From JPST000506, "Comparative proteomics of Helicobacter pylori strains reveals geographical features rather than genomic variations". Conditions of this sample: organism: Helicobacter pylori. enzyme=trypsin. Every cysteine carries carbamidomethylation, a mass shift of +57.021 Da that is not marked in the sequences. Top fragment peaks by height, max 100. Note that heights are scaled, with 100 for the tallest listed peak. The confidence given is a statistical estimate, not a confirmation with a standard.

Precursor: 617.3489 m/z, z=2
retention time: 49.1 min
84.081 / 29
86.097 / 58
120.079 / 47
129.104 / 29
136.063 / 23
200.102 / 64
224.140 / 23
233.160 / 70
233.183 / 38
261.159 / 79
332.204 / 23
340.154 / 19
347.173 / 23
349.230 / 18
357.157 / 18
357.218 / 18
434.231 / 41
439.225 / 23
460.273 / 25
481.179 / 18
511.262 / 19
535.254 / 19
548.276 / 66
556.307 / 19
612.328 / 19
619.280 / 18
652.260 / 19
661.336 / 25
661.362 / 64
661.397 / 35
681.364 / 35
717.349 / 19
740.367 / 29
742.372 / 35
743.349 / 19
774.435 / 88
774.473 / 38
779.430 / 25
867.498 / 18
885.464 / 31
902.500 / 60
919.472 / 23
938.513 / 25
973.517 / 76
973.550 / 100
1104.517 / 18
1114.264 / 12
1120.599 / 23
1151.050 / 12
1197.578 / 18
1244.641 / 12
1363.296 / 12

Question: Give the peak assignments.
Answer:
y4: 434.231
y5: 548.276
y6: 661.362
y7: 774.435
y8: 902.500
y9: 973.517
y10: 1120.599
b2: 261.159
y1-H2O: 129.104
y8-NH3: 885.464
b5-NH3: 556.307
a2: 233.160
int AQ: 200.102
int FAQ: 347.173
immonium K-NH3: 84.081
immonium L/I: 86.097
immonium F: 120.079

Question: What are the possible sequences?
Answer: LFAQILNEGTK
P(correct): 0.99

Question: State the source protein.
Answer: Peptidase M16 (BB413_03350, A0A2A6XE06, Helicobacter pylori), residues 67 to 77.

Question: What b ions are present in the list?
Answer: b2.

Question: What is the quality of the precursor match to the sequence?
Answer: Calc. m/z 617.3455, error +5.5 ppm.

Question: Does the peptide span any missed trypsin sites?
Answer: Zero missed sites.